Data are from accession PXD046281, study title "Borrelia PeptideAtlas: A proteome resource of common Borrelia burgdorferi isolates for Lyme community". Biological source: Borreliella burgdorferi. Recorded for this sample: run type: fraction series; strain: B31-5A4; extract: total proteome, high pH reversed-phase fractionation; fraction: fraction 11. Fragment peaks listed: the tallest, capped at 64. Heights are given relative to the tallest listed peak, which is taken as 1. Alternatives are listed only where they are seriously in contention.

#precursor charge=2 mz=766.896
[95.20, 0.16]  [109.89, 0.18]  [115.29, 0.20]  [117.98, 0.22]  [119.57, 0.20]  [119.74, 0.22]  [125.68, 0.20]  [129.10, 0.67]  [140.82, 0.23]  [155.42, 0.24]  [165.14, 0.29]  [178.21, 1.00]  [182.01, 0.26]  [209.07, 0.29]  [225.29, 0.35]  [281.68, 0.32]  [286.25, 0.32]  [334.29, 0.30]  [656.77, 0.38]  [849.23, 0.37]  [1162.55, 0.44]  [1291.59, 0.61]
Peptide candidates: unknown
Measured neutral mass: 1531.777 Da